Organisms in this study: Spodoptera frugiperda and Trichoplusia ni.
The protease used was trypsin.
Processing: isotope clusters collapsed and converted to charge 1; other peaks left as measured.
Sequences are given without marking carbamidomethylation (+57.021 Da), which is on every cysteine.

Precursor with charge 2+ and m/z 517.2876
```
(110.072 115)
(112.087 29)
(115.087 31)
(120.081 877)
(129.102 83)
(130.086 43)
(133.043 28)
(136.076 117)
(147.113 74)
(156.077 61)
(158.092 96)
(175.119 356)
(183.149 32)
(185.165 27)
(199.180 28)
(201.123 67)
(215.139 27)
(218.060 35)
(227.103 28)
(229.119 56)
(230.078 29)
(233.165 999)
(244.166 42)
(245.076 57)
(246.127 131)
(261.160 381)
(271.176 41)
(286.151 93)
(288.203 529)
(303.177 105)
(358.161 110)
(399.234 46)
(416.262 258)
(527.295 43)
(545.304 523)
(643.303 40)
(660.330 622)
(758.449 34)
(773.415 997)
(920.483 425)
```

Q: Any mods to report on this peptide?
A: No.

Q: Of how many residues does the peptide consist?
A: Residue count: 9.

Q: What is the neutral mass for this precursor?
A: 1032.561 Da, found by subtracting 1.00728 from the m/z and multiplying the difference by 2.

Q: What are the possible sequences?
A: IFIDELGAR
Conf.: 99%

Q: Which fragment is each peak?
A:
a2 233.165
y7 773.415
imm F 120.081
y6 660.330
y5 545.304
y8 920.483
b2 261.160
y1 175.119
y4 416.262
IDE internal 358.161
y3 303.177
y1-NH3 158.092
y3-NH3 286.151
ID-CO internal 201.123
DE internal 245.076
ID internal 229.119
y4-NH3 399.234
y5-H2O 527.295
y6-NH3 643.303
imm R-NH3 112.087

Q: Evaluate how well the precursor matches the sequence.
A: Using the theoretical m/z of 517.2875, one obtains an error of +0.2 ppm.

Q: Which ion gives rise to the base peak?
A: At m/z 233.165 the ion is a2, which denotes the first 2 residues (IF), charge 1+, minus CO.